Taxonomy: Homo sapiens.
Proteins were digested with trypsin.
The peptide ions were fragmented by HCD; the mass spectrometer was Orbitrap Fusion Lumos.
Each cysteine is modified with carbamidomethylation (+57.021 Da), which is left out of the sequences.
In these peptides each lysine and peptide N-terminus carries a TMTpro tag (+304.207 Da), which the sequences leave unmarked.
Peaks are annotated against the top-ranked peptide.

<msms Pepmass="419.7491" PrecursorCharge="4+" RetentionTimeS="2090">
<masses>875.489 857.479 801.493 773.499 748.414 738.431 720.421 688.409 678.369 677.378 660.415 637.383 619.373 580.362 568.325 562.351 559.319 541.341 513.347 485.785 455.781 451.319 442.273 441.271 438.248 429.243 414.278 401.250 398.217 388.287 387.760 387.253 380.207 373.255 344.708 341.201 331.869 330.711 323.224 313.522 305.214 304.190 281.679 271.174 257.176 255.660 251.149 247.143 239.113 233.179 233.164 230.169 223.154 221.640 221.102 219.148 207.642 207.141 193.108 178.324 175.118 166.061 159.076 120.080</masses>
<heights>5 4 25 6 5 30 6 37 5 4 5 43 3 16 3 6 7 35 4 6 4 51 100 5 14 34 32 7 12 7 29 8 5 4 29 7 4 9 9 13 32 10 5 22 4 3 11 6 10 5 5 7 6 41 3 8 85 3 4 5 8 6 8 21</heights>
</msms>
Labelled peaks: y1 = 451.319; y2 = 580.362; y3 = 637.383; y4 = 738.431; y5 = 875.489; y5++ = 438.248; y7++ = 568.325; b1 = 442.273; b1++ = 221.640; b2 = 541.341; b2++ = 271.174; b3 = 688.409; b3++ = 344.708; b4 = 801.493; b4++ = 401.250; b5+++ = 313.522; y2-H2O = 562.351; y2-H2O++ = 281.679; y3-H2O = 619.373; y4-H2O = 720.421; y5-H2O = 857.479; y5-H2O++ = 429.243; y6-H2O++ = 485.785; y7-H2O++ = 559.319; a1 = 414.278; a2 = 513.347; a3 = 660.415; a4 = 773.499; internal-TG = 159.076; internal-VF-CO = 219.148; internal-HT-H2O = 221.102; internal-IH-CO = 223.154; internal-HT = 239.113; internal-VF = 247.143; internal-IH = 251.149; internal-FIH = 398.217; imm(F) = 120.080; intact tag = 305.214
Likeliest peptide: HVFIHTGEK (confidence 99%)
Chemical formula: C65[13C]14H124N16[15N]4O19
Theoretical neutral mass: 1674.9703 Da
Mass error: -1.8 ppm
Matched intensity: 74%
Backbone bonds with an ion: 8 of 8
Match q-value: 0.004
Neutral mass: 1674.967 Da
Residues whose order the peaks leave open: none